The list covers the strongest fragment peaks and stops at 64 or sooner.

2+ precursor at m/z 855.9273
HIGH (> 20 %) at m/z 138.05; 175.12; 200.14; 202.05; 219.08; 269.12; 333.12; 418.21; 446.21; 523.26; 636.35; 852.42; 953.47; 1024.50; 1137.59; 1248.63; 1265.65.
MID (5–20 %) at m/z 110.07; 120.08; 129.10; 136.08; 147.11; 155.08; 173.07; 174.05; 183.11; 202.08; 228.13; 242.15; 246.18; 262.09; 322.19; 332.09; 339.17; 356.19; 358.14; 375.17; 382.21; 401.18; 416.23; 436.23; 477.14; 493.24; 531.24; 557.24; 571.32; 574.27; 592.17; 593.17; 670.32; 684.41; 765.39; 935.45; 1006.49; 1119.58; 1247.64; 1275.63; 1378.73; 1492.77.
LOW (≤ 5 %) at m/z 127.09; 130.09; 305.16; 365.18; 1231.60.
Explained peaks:
- y1 +R, 175.12
- y2 +F, 322.19
- y3 +N, 436.23
- y4 +S, 523.26
- y5 +I, 636.35
- y6 +E, 765.39
- y7 +S, 852.42
- y8 +T, 953.47
- y9 +A, 1024.50
- y10 +L, 1137.59
- y11 +Q, 1265.65
- y12 +I, 1378.73
- y13 +N, 1492.77
- b2 +AM[Oxidation], 219.08
- b3 +N, 333.12
- b4 +I, 446.21
- b5 +Q, 574.27
- b12, 1275.63
- y2-NH3, 305.16
- y8-H2O, 935.45
- y9-H2O, 1006.49
- y10-H2O, 1119.58
- y11-H2O, 1247.64
- y11-NH3, 1248.63
- b2-CH4SO, 155.08
- b3-CH4SO, 269.12
- b4-CH4SO, 382.21
- b5-NH3, 557.24
- b6-NH3, 670.32
- a4, 418.21
- internal NI-CO, 200.14
- internal SN, 202.08
- internal NI, 228.13
- internal IQ, 242.15
- internal M[Oxidation]N, 262.09
- internal NIQ, 356.19
- internal M[Oxidation]NI, 375.17
- immonium F, 120.08
Leading candidate: AM[Oxidation]NIQLATSEISNFR
Conf.: 99%
Calculated mass: 1709.8407 Da
Error: -0.4 ppm
Measured neutral mass: 1709.840 Da
Order taken from the database: A1-M2

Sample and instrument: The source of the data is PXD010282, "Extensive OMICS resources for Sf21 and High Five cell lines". Species listed for the study: Spodoptera frugiperda and Trichoplusia ni. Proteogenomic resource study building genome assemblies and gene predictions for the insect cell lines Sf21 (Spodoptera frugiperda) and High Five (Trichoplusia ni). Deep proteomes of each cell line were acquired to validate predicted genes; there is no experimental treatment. Experimental condition: strain: Sf21; material: cells; extract: tryptic peptides, high pH reversed-phase prefractionated; method: MaxQuant Andromeda peak list, HCD FTMS. Protein digestion was performed with trypsin. Where isotope peaks gave a fragment's charge, it was converted to its singly charged m/z.